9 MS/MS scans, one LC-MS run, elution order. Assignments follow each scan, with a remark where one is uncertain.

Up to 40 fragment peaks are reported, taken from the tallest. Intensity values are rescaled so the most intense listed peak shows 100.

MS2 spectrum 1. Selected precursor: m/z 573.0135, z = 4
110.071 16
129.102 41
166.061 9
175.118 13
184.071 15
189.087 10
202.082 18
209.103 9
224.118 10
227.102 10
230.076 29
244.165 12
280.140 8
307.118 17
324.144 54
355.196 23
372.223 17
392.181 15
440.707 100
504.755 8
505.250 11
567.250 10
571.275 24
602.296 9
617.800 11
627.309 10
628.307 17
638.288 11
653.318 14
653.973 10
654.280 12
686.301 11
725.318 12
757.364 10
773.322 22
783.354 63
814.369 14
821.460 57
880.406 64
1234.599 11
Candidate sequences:
- NDTSSAEAHAAPEKPPDMQHR | 0.99
Molecular formula: C93H145N31O35S; Explained intensity: 57%; Source protein: Zinc finger protein ZFAT (ZFAT, Q9P243); Observed mass: 2288.025 Da; Order not shown by the fragments: N1-D2, T3-A8, H9-A10, P12-E13, M18-H20
Peaks accounted for:
m/z 440.71: y7^2+
m/z 880.41: y7
m/z 783.35: y6
m/z 230.08: b2
m/z 571.28: y4
m/z 355.20: internal PEK
m/z 202.08: a2
m/z 110.07: H immonium
m/z 392.18: y6^2+
m/z 653.32: y11^2+
m/z 175.12: y1
m/z 1234.60: y10
m/z 505.25: y13^3+
m/z 686.30: y5
m/z 617.80: y10^2+
m/z 189.09: internal TS
m/z 227.10: internal PE
m/z 757.36: y13^2+
m/z 209.10: internal AH
m/z 504.76: y8^2+
m/z 280.14: internal AHA

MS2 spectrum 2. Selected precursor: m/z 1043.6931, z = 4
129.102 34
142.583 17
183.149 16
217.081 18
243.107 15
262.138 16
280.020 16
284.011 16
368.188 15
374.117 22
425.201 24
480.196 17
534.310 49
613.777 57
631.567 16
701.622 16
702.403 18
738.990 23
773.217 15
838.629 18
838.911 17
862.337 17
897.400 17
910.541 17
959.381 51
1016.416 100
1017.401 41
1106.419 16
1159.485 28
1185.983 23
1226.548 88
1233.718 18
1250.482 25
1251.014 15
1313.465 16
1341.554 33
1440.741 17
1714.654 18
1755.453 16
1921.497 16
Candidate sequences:
- QEKPVN[+0.9840]GEDKGDSGVDTQNSEGNADEEDPLGPNC[+57.0215]YYDK | 0.30
- QEKPVNGEDKGDSGVDTQNSEGNADEEDPLGPNC[+57.0215]YYDK selected as M+1 | 0.10
- QEKPVNGEDKGDSGVDTQN[+0.9840]SEGNADEEDPLGPNC[+57.0215]YYDK | 0.05
- QEKPVNGEDKGDSGVDTQNSEGN[+0.9840]ADEEDPLGPNC[+57.0215]YYDK | 0.05
Observed mass: 4170.743 Da
Peaks accounted for (best match):
m/z 1016.42: y8
m/z 1226.55: y10
m/z 613.78: y10^2+
m/z 959.38: y7
m/z 129.10: y1-H2O
m/z 1341.55: y11
m/z 425.20: y3
m/z 374.12: internal DEE
m/z 217.08: internal DT
m/z 862.34: y6
m/z 480.20: y7^2+
m/z 262.14: y2
m/z 243.11: internal QN
m/z 368.19: b3-H2O

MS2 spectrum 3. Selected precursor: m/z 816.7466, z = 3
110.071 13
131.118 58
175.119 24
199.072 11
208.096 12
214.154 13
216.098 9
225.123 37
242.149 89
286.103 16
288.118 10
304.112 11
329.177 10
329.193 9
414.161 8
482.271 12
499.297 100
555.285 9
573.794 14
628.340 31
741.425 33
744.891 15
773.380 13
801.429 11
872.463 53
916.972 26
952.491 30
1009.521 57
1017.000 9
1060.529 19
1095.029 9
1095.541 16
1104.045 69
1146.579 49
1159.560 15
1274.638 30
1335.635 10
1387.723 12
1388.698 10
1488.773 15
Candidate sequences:
- IQSSEASGSLTLQHHMLEPVQR | 0.99
Molecular formula: C103H170N32O35S; Explained intensity: 84%; Source protein: FYVE, RhoGEF and PH domain-containing protein 2 (FGD2, Q7Z6J4); Observed mass: 2447.218 Da; Order not shown by the fragments: I1-Q2, S4-E5, S7-S9, P19-Q21
Peaks accounted for:
m/z 499.30: y4
m/z 242.15: b2
m/z 1104.05: y20^2+
m/z 1009.52: y8
m/z 872.46: y7
m/z 1146.58: y9
m/z 225.12: b2-NH3
m/z 741.43: y6
m/z 628.34: y5
m/z 952.49: y17^2+
m/z 1274.64: y10
m/z 916.97: y16^2+
m/z 175.12: y1
m/z 1060.53: y19^2+
m/z 286.10: internal SSE-H2O
m/z 1095.54: y20-NH3^2+
m/z 744.89: y12^2+
m/z 1488.77: y12
m/z 1159.56: y21-NH3^2+
m/z 573.79: y9^2+
m/z 214.15: a2
m/z 110.07: H immonium
m/z 1387.72: y11
m/z 482.27: y4-NH3
m/z 801.43: y13^2+
m/z 304.11: internal SSE
m/z 329.18: b3
m/z 288.12: internal SEA
m/z 216.10: internal QS

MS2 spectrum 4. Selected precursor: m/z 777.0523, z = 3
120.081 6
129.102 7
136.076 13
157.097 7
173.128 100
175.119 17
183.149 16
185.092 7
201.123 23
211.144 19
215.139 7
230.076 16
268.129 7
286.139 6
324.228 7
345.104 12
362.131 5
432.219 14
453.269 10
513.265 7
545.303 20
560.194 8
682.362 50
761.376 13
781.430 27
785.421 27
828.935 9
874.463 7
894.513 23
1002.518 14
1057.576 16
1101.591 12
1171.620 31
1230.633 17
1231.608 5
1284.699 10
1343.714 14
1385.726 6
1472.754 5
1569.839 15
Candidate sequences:
- TVNDDQSPSTLNYLVHLQER | 0.99
Molecular formula: C99H157N29O36; Explained intensity: 73%; Source protein: Phosphatidylinositol 4-phosphate 3-kinase C2 domain-containing subunit beta (PIK3C2B, O00750); Observed mass: 2328.135 Da; Order not shown by the fragments: T1-V2, N3-Q6, P8-T10, Q18-E19
Peaks accounted for:
m/z 173.13: a2
m/z 682.36: y5
m/z 1171.62: y9
m/z 781.43: y6
m/z 785.42: y13^2+
m/z 201.12: b2
m/z 894.51: y7
m/z 545.30: y4
m/z 175.12: y1
m/z 1057.58: y8
m/z 230.08: internal ND
m/z 1569.84: y13
m/z 432.22: y3
m/z 136.08: Y immonium
m/z 345.10: internal NDD
m/z 1284.70: y10
m/z 828.94: y14^2+
m/z 185.09: internal SP
m/z 268.13: internal PST-H2O
m/z 513.27: internal PSTLN
m/z 215.14: internal TL
m/z 157.10: internal SP-CO
m/z 286.14: internal PST

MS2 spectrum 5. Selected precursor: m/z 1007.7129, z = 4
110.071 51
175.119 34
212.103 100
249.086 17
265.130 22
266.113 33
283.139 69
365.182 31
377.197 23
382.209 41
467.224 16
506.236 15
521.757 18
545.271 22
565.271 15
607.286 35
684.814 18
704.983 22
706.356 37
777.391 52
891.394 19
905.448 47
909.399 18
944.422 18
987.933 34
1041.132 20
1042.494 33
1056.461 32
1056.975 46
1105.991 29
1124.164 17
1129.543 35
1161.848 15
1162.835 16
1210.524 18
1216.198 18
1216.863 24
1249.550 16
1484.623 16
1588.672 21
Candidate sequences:
- NPAVYNFTHQGAGLN[+0.9840]MTVHSALDSDEQSHQAVTEAMR | 0.35
- NPAVYN[+0.9840]FTHQGAGLNMTVHSALDSDEQSHQAVTEAMR | 0.30
- NPAVYNFTHQ[+0.9840]GAGLNMTVHSALDSDEQSHQAVTEAMR | 0.25
The fragments leave the site open.
Source protein: Unconventional myosin-Ig (MYO1G, B0I1T2); Observed mass: 4026.822 Da
Peaks accounted for (best match):
m/z 212.10: b2
m/z 283.14: b3
m/z 777.39: y7
m/z 110.07: H immonium
m/z 905.45: y8
m/z 382.21: b4
m/z 706.36: y6
m/z 1129.54: y10
m/z 607.29: y5
m/z 175.12: y1
m/z 987.93: y18^2+
m/z 266.11: b3-NH3
m/z 1042.49: y9
m/z 1056.46: y19^2+
m/z 365.18: b4-NH3
m/z 1105.99: y20^2+
m/z 377.20: y3
m/z 265.13: b3-H2O
m/z 545.27: b5
m/z 1588.67: y14
m/z 1041.13: y29^3+
m/z 1216.20: y33^3+
m/z 944.42: y17^2+
m/z 684.81: y12-H2O^2+
m/z 521.76: y9^2+
m/z 1484.62: y13-NH3
m/z 506.24: y4
m/z 565.27: y10^2+
m/z 1161.85: y32^3+

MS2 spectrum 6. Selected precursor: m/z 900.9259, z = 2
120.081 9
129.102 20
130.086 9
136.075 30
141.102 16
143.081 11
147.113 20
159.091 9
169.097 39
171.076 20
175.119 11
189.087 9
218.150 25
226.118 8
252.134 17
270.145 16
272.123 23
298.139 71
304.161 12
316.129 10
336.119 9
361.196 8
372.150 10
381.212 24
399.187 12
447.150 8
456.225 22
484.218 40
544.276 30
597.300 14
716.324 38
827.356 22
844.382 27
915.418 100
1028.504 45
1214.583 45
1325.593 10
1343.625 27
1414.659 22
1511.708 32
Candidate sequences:
- TSTPAEWIAQGDYYAK | 0.99
Molecular formula: C82H117N19O27; Explained intensity: 90%; Source protein: TPR and ankyrin repeat-containing protein 1 (TRANK1, O15050); Observed mass: 1799.837 Da; Order not shown by the fragments: T1-S2, G11-D12
Peaks accounted for:
m/z 915.42: y8
m/z 298.14: internal PAE
m/z 1028.50: y9
m/z 1214.58: y10
m/z 484.22: internal PAEW
m/z 169.10: internal PA
m/z 716.32: y6
m/z 1511.71: y13
m/z 136.08: Y immonium
m/z 544.28: y4
m/z 844.38: y7
m/z 1343.63: y11
m/z 218.15: y2
m/z 381.21: y3
m/z 272.12: b3-H2O
m/z 1414.66: y12
m/z 827.36: y7-NH3
m/z 171.08: b2-H2O
m/z 147.11: y1
m/z 129.10: y1-H2O
m/z 252.13: internal TPA-H2O
m/z 141.10: internal PA-CO
m/z 270.15: internal TPA
m/z 597.30: internal PAEWI
m/z 399.19: internal TPAE
m/z 316.13: internal EW
m/z 372.15: internal AQGD
m/z 189.09: b2
m/z 130.09: y1-NH3
m/z 336.12: internal GDY
m/z 159.09: W immonium

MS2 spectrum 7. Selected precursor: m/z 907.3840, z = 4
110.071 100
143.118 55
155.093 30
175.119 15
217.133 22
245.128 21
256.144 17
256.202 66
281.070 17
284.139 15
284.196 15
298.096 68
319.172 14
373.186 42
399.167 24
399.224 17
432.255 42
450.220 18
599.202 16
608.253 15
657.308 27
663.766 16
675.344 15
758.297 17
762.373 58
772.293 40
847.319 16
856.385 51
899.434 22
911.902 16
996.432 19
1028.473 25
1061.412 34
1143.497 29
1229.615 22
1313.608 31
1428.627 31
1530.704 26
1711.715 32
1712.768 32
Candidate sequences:
- HC[+57.0215]WDTFVDHQGC[+57.0215]PFQPWDGLDEHSQDLSGR | 0.99
Molecular formula: C157H216N46O51S2; Explained intensity: 70%; Source protein: DNA dC->dU-editing enzyme APOBEC-3G (APOBEC3G, Q9HC16); Observed mass: 3625.507 Da; Order not shown by the fragments: H1-C2, W3-D4, T5-F6, V7-D8, H9-Q10, G11-C12, P13-Q15, P16-W17, G19-L20, Q25-D26, S28-G29
Peaks accounted for:
m/z 110.07: H immonium
m/z 298.10: b2
m/z 762.37: y7
m/z 856.39: y15^2+
m/z 432.26: y4
m/z 373.19: internal PFQ
m/z 772.29: b12^2+
m/z 1061.41: b8
m/z 1428.63: y13
m/z 1313.61: y12
m/z 1143.50: y10
m/z 657.31: y12^2+
m/z 1028.47: y9
m/z 399.17: internal PWD
m/z 899.43: y8
m/z 217.13: internal PF-CO
m/z 245.13: internal PF
m/z 450.22: y8^2+
m/z 256.14: internal PW-CO
m/z 599.20: b4
m/z 663.77: b10^2+
m/z 911.90: y16-NH3^2+
m/z 847.32: b6
m/z 284.14: internal PW
m/z 175.12: y1
m/z 675.34: y6
m/z 319.17: y3

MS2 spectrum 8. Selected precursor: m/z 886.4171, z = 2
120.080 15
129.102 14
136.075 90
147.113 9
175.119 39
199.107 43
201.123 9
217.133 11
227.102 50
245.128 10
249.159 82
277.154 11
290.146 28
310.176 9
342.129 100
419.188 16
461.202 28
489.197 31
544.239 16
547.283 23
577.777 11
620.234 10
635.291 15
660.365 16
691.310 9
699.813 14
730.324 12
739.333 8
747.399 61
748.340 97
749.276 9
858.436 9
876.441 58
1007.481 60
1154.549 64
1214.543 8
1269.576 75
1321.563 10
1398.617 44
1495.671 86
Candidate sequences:
- YLPEDFMESLKEDR | 0.99
Molecular formula: C78H118N18O27S; Explained intensity: 90%; Source protein: Protein-tyrosine kinase 2-beta (PTK2B, Q14289); Observed mass: 1770.820 Da; Order not shown by the fragments: Y1-L2
Peaks accounted for:
m/z 342.13: internal PED
m/z 748.34: y12^2+
m/z 136.08: Y immonium
m/z 1495.67: y12
m/z 249.16: a2
m/z 1269.58: y10
m/z 1154.55: y9
m/z 747.40: y6
m/z 1007.48: y8
m/z 876.44: y7
m/z 227.10: internal PE
m/z 1398.62: y11
m/z 199.11: internal PE-CO
m/z 175.12: y1
m/z 489.20: internal PEDF
m/z 290.15: y2
m/z 547.28: y4
m/z 660.37: y5
m/z 419.19: y3
m/z 120.08: F immonium
m/z 635.29: y10^2+
m/z 699.81: y11^2+
m/z 277.15: b2
m/z 577.78: y9^2+
m/z 620.23: internal PEDFM
m/z 749.28: internal PEDFME
m/z 201.12: internal SL
m/z 858.44: y7-H2O
m/z 739.33: y12-H2O^2+

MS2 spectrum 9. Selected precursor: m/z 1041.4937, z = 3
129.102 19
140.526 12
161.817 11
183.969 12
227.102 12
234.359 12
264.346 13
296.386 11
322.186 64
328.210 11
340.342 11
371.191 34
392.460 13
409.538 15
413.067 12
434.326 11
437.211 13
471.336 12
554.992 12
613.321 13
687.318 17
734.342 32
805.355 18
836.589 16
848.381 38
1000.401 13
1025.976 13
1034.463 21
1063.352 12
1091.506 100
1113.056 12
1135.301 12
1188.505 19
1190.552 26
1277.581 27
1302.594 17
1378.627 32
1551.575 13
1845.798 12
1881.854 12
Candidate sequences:
- TEQGGAHFSVSSLAEGSVTSVGSVNPAEN[+0.9840]FR | 0.60
Observed mass: 3121.459 Da
Peaks accounted for:
m/z 1091.51: y10
m/z 322.19: y2
m/z 848.38: y7
m/z 371.19: internal LAEG
m/z 734.34: y6
m/z 1190.55: y11
m/z 1188.51: b12
m/z 437.21: y3

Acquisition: Organism of origin: Homo sapiens. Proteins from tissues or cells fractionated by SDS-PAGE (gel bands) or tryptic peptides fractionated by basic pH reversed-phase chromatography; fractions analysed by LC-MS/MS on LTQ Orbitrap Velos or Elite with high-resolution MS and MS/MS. Digestion was done with trypsin. Precursor fragmentation: HCD.